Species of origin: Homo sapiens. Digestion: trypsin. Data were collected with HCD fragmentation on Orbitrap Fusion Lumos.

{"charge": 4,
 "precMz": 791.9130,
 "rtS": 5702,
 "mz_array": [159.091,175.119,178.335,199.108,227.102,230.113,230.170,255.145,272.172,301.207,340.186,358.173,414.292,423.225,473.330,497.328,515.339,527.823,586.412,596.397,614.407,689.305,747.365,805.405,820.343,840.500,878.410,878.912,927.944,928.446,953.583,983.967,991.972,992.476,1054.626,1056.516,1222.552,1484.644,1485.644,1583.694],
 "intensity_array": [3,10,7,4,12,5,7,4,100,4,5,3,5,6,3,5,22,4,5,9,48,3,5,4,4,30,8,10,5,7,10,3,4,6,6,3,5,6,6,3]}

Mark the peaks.
m/z 175.119: y1
m/z 272.172: y2
m/z 689.305: y6
m/z 820.343: y7
m/z 747.365: y11 2+
m/z 878.410: y13 2+
m/z 927.944: y14 2+
m/z 991.972: y15 2+
m/z 301.207: b1
m/z 414.292: b2
m/z 515.339: b3
m/z 614.407: b4
m/z 840.500: b6
m/z 953.583: b7
m/z 1054.626: b8
m/z 255.145: y2-NH3
m/z 497.328: b3-H2O
m/z 596.397: b4-H2O
m/z 586.412: a4
m/z 199.108: internal PE-CO
m/z 227.102: internal PE
m/z 230.113: internal TQ
m/z 340.186: internal PEL
m/z 358.173: internal TQQ
m/z 230.170: tag ion
m/z 878.912: y13 2+ 13C
m/z 928.446: y14 2+ 13C
m/z 992.476: y15 2+ 13C

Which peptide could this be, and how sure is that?
(tmt)-ALTVPELTQQVFDAK(tmt)NMMAAC(cam)DPR (confidence 99%)